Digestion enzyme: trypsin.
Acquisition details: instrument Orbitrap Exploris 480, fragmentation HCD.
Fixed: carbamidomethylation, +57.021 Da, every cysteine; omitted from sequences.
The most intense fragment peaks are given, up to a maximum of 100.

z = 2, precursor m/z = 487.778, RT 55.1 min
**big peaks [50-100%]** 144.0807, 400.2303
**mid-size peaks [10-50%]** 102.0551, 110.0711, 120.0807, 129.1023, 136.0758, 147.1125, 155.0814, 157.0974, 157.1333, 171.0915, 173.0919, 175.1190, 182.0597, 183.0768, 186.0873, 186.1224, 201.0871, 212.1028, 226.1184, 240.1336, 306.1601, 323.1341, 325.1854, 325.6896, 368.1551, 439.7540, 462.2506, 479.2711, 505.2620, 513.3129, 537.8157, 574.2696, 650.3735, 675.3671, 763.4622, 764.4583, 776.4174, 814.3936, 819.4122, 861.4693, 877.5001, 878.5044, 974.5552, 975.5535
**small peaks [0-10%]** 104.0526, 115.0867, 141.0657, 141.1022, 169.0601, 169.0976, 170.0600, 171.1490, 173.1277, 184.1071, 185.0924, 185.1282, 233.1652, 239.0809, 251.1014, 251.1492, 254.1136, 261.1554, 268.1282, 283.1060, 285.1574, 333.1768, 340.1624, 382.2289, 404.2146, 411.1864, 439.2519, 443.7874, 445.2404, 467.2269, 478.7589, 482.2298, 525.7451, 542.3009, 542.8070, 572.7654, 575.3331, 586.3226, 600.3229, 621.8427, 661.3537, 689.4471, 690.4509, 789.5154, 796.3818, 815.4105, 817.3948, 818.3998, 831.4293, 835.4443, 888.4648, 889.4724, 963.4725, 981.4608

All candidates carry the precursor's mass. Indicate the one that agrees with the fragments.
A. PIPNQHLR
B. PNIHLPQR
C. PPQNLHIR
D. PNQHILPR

Answer: B

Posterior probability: 99%
Marked peaks:
* 110.0711 = H immonium
* 175.1190 = y1
* 184.1071 = a2
* 212.1028 = b2
* 325.1854 = b3
* 325.6896 = y5^2+
* 382.2289 = y6^2+
* 400.2303 = y3
* 439.2519 = y7^2+
* 462.2506 = b4
* 479.2711 = prec-NH3^2+
* 513.3129 = y4
* 575.3331 = b5
* 650.3735 = y5
* 763.4622 = y6
* 877.5001 = y7
* 974.5552 = prec